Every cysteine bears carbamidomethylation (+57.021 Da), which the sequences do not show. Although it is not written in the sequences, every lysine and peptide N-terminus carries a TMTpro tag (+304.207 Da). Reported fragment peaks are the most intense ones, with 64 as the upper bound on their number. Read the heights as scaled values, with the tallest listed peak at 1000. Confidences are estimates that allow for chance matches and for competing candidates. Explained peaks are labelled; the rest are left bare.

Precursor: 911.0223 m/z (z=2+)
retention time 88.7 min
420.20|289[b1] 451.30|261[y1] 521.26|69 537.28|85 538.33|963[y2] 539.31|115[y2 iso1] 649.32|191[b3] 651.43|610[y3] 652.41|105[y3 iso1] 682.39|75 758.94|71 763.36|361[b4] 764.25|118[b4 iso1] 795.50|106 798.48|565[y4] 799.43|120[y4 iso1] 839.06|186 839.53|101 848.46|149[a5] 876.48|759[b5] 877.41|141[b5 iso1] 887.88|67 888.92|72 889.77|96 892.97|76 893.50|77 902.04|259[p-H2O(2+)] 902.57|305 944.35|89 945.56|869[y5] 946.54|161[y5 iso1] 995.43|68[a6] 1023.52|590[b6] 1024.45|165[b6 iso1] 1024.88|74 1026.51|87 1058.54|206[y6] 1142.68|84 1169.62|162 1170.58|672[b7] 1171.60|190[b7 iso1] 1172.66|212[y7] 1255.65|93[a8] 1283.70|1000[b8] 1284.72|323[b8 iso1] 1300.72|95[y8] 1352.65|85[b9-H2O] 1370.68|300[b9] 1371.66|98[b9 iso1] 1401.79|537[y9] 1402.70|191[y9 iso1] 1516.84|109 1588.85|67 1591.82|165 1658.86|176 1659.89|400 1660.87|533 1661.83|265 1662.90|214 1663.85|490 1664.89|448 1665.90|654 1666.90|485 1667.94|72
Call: DTQNIFFISK
Confidence: 0.99
Modifications: only the fixed ones
Explained intensity: 65%
Bond coverage: 9 of 9
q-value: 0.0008
Cleavage: one end was not made by the enzyme
Stretches of unproven order: none

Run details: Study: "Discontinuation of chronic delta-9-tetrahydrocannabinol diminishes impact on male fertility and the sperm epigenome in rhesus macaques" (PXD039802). Sample species: Macaca mulatta. Sample conditions: run type: fraction series; material: seminal fluid; mixed conditions: pre-THC, moderate THC, heavy THC and post-discontinuation samples plus pooled reference. Proteins were subjected to digestion with trypsin. Measured on Orbitrap Fusion. Low-resolution MS/MS; allow 0.5 m/z on fragment masses.